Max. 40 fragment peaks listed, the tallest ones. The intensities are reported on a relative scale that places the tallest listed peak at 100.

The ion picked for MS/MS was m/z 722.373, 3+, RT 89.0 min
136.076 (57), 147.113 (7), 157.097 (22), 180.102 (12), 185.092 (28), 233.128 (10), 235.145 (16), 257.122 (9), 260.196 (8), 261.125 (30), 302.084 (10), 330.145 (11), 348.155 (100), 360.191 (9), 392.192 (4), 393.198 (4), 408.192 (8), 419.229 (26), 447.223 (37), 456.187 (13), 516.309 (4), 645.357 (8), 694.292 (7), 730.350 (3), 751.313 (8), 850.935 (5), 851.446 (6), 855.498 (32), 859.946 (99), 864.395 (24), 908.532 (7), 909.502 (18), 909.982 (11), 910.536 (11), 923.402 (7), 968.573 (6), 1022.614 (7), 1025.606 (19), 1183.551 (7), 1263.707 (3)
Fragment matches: 136.08 (imm. Y) | 147.11 (y1) | 157.10 (a2) | 185.09 (b2) | 233.13 (int(PY-CO)) | 257.12 (int(QQ)) | 260.20 (y2) | 261.13 (int(PY)) | 330.15 (b3-H2O) | 348.16 (b3) | 360.19 (int(PYV)) | 419.23 (a4) | 447.22 (b4) | 456.19 (int(PGWD)) | 516.31 (y4) | 645.36 (y5) | 694.29 (int(PGWDTH)) | 850.94 (y15-H2O++) | 855.50 (y7) | 859.95 (y15++) | 968.57 (y8) | 1025.61 (y9) | 1263.71 (y11)
Rank 1: SPYVPGWDTHGLPIEQQLK
Estimated probability: 0.99
Formula: C100H149N25O29; Bond coverage: 11 of 18; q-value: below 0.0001; Neutral mass: 2164.097 Da

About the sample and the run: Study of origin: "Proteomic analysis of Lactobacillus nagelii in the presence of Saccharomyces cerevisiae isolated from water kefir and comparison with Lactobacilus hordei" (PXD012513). Sample details: organism: Liquorilactobacillus hordei; strain: TMW 1.1822; material: whole culture cells; treatment: none (single culture); time: 10 hour; medium: water kefir medium. Protease for the digest: trypsin. Instrument: Q Exactive HF, HCD.